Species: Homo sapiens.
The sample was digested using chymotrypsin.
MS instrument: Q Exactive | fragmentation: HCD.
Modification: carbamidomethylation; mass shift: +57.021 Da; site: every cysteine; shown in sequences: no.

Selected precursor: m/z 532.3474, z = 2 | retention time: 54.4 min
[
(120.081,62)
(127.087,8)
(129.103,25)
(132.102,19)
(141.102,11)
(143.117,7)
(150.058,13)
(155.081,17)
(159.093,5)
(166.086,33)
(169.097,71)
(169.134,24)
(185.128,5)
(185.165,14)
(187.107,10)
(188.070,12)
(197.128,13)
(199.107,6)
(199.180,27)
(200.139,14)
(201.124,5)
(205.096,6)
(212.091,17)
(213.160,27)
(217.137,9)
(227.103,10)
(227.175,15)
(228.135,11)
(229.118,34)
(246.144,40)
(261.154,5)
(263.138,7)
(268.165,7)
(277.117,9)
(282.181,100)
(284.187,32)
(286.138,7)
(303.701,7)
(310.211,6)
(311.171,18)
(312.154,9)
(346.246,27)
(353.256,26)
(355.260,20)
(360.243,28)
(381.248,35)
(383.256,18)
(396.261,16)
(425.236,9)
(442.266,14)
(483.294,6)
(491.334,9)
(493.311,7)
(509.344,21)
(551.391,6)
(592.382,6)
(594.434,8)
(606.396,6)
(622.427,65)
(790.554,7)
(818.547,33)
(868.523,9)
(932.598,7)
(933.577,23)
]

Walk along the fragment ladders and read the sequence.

A neutral mass of 1062.680 Da follows from the precursor at m/z 532.3474 with charge 2+.

The y series is read from the C-terminus and starts from water plus a proton (19.018):
y1 132.102: +113.084 = L/I
y2 246.144: +114.042 = N
y4 442.266: +196.122 = a gap, perhaps P + V
What remains between the final y ion and the whole peptide (MH+)? 621.42 = a gap, left open

The b-ion series, read from the N-terminus, with a start of 1.007 (one proton):
b2 155.081: +154.074 = a gap, perhaps G + P
b3 268.165: +113.084 = L/I
b4 396.261: +128.096 = K
b5 509.344: +113.083 = L/I
b6 622.427: +113.083 = L/I
b8 818.547: +196.120 = a gap, perhaps P + V
b9 932.598: +114.051 = N
Last b ion to whole peptide (MH+, less water): 113.08 = L/I

Combined: (154.074 Da)LKLL(196.120 Da)NL. These steps give only the mass of each gap. L is written for L/I.

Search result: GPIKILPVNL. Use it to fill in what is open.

154.074: GP, 154.074 by calculation
196.120: PV, 196.121 by calculation
Peptide mass: 1062.680 Da (calculated).

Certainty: 0.99
Fragment matches: 127.09 a2, 132.10 y1, 155.08 b2, 228.14 y2-18, 229.12 y2-17, 246.14 y2, 268.17 b3, 310.21 int. LPV, 311.17 int. PVN, 360.24 b7^2, 396.26 b4, 425.24 y4-17, 442.27 y4, 491.33 b5-18, 509.34 b5, 594.43 a6, 622.43 b6, 790.55 a8, 818.55 b8, 932.60 b9